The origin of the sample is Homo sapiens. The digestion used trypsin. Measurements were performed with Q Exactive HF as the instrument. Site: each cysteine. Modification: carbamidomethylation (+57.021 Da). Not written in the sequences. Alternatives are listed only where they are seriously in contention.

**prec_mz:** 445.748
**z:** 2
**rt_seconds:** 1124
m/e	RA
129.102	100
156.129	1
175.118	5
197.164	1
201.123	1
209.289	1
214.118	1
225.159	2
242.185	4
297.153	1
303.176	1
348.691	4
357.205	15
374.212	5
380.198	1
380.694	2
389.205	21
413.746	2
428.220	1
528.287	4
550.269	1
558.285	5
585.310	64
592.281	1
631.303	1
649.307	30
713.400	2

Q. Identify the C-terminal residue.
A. Residue: arginine (R).

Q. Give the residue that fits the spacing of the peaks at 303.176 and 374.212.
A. The observed gap, 71.036, agrees with the residue mass of alanine (A), 71.037.

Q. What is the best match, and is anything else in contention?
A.
1. LKGM[+15.9949]AAAGR - high, 99%

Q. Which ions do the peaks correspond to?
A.
- y1+, 175.12
- y3+, 303.18
- y4+, 374.21
- y6+, 592.28
- y7+, 649.31
- y8++, 389.21
- b2+, 242.19
- y5-NH3+, 428.22
- y6-CH4SO+, 528.29
- y7-CH4SO+, 585.31
- y8-CH4SO+, 713.40
- y8-CH4SO++, 357.21
- y8-NH3++, 380.69
- b2-NH3+, 225.16
- prec-CH4SO++, 413.75
- internal AAA, 214.12

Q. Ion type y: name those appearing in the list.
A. y1, y3, y4, y6, y7 and y8.

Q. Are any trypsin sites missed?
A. 1, after K2.

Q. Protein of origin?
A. Disabled homolog 2 (DAB2, P98082), residues 76 to 84.

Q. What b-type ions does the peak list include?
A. b2.